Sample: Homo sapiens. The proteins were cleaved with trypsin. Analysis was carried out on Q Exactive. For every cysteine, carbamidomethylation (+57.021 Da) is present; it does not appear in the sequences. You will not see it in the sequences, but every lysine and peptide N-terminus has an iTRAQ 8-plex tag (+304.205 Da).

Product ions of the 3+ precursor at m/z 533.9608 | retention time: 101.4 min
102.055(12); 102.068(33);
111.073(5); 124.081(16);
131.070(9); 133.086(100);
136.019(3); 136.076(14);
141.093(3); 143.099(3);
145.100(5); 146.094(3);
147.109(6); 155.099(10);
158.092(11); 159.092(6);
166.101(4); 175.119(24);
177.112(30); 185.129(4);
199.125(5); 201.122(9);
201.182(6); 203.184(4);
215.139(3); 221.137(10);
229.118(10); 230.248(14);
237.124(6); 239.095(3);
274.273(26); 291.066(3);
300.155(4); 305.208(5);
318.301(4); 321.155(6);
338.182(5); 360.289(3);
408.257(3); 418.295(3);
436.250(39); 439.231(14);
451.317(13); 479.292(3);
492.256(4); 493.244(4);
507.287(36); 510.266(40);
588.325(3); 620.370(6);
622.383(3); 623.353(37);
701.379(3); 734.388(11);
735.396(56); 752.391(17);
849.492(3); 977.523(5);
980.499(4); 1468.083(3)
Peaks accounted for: 175.119 (y1 +R), 338.182 (y2 +Y), 439.231 (y3 +T), 510.266 (y4 +A), 623.353 (y5 +I), 752.391 (y6 +E), 980.499 (y8 +DI), 436.250 (b1 +M), 507.287 (b2 +A), 620.370 (b3 +L), 735.396 (b4 +D), 977.523 (b6 +IE), 158.092 (y1-NH3), 321.155 (y2-NH3), 492.256 (y4-H2O), 493.244 (y4-NH3), 734.388 (y6-H2O), 408.257 (a1), 479.292 (a2), 185.129 (int. AL), 201.122 (int. LD-CO), 229.118 (int. LD), 300.155 (int. ALD), 102.055 (imm E), 136.076 (imm Y)
Match: MALDIEIATYR
ID confidence: high, 99%
Modifications: only the fixed ones | Calculated mass: 1598.8645 Da | Precursor mass error: -2.4 ppm | Explained intensity: 51% | Bond coverage: 10 of 10 | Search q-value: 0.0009 | Observed mass: 1598.861 Da | Order not fixed by the main ion series: none